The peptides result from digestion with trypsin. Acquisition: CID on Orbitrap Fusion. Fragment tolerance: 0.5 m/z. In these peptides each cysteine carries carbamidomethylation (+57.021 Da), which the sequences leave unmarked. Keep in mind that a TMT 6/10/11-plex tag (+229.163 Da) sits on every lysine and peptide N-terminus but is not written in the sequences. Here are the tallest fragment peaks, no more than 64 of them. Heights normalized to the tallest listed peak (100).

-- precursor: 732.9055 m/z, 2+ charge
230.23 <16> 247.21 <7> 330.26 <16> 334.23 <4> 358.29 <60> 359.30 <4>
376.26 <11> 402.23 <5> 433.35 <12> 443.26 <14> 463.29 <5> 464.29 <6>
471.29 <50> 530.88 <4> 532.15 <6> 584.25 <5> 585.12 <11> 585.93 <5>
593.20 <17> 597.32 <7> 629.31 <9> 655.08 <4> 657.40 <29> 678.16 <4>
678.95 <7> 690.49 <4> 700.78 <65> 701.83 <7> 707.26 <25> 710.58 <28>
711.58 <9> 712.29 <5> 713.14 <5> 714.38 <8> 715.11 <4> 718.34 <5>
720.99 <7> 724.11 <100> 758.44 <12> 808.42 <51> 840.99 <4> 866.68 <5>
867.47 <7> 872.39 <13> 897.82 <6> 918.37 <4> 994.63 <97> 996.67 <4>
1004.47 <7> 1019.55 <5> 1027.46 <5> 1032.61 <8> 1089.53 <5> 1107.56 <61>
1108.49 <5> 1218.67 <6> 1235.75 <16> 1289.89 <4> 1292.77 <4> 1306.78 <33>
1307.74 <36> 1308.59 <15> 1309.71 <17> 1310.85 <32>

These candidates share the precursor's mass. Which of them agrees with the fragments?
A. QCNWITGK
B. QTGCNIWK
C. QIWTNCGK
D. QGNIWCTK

QIWTNCGK, labeled C.

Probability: 99%
Peak annotations: 330.26 -> a1, 358.29 -> b1 or y1-H2O, 376.26 -> y1, 433.35 -> y2, 443.26 -> a2, 471.29 -> b2, 593.20 -> y3, 629.31 -> a3, 657.40 -> b3, 707.26 -> y4, 724.11 -> p-H2O(2+), 758.44 -> b4, 808.42 -> y5, 872.39 -> b5, 994.63 -> y6, 1004.47 -> a6, 1032.61 -> b6, 1107.56 -> y7, 1108.49 -> y7 iso1